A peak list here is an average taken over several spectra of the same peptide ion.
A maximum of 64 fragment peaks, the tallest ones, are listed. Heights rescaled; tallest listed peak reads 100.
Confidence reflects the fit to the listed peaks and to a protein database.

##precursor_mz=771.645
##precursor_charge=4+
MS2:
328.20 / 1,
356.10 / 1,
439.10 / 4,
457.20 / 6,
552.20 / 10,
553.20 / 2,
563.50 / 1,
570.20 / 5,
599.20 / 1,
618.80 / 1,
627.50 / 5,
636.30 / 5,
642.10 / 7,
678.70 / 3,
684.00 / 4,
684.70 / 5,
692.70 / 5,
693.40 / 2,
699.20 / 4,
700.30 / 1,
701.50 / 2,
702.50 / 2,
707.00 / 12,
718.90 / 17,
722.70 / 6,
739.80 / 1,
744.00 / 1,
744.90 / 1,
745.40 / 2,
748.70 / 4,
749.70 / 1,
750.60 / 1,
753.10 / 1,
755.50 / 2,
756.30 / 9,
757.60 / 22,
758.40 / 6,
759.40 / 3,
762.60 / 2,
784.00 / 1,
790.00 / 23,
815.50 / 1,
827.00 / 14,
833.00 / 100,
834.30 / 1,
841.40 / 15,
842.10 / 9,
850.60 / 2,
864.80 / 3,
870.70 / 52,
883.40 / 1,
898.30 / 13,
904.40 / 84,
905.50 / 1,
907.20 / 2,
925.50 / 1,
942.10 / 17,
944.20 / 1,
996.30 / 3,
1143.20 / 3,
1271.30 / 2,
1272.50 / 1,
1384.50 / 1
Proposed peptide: EMITLETTLEKLEGELQEANQSHQALK
Chance of being right: 0.99
Elemental formula: C131H219N35O48S | Matched intensity: 74% | Bond coverage: 11 of 26 | Order not fixed by the main ion series: E1-I3, E10-L12, E13-G14, Q17-K27
Fragment annotation:
m/z 457.20: b4-H2O
m/z 570.20: b5-H2O
m/z 627.50: y11^2+
m/z 684.00: y12^2+
m/z 684.70: y18^3+
m/z 699.20: b6-H2O
m/z 700.30: b6-H2O M+1
m/z 722.70: y19^3+
m/z 748.70: y13^2+
m/z 756.30: y20^3+
m/z 757.60: b13-H2O^2+
m/z 790.00: y21^3+
m/z 827.00: y22-H2O^3+
m/z 833.00: y22^3+
m/z 841.40: y15^2+
m/z 870.70: y23^3+
m/z 898.30: y16^2+ or y24-H2O^3+
m/z 904.40: y24^3+
m/z 942.10: y25^3+ or b25^3+

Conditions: Organism(s): Rattus norvegicus. The fragmentation method was CID. Fragment tolerance: 0.5 m/z.